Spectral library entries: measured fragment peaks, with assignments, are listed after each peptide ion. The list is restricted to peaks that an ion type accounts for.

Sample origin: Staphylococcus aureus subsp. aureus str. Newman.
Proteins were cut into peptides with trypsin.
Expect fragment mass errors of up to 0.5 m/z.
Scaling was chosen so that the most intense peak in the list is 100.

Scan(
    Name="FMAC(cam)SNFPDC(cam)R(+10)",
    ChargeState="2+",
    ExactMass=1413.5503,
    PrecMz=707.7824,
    peakList=[(251.2, 8, "a2"), (345.2, 28, "y2"), (350.2, 6, "b3"), (460.3, 5, "y3"), (510.3, 6, "b4"), (557.4, 100, "y4"), (559.9, 10, "y9-H2O^2+"), (568.8, 20, "y9^2+"), (580.3, 7, "b5-NH3"), (694.4, 12, "b6-NH3"), (698.6, 51, "parent-H2O^2+"), (818.5, 17, "y6"), (840.4, 10, "b7-H2O"), (841.4, 22, "b7-NH3"), (858.4, 30, "b7"), (905.5, 33, "y7"), (1065.5, 25, "y8"), (1066.5, 2, "y8 13C"), (1070.6, 9, "b9"), (1136.6, 35, "y9")]
)
ID confidence: confident

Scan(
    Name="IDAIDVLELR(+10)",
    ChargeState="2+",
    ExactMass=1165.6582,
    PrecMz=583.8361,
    peakList=[(185.2, 2, "y1"), (201.2, 3, "a2"), (229.2, 14, "b2"), (298.1, 10, "y2"), (300.1, 20, "b3"), (385.2, 12, "a4"), (395.3, 3, "b4-H2O"), (413.3, 10, "b4"), (427.3, 16, "y3"), (510.3, 4, "b5-H2O"), (528.3, 8, "b5"), (540.4, 33, "y4"), (609.5, 4, "b6-H2O"), (627.3, 14, "b6"), (639.5, 19, "y5"), (740.5, 12, "b7"), (754.5, 100, "y6"), (867.6, 22, "y7"), (868.8, 1, "y7 13C"), (869.6, 7, "b8"), (938.7, 34, "y8"), (982.7, 3, "b9"), (1053.6, 10, "y9")]
)
ID confidence: confident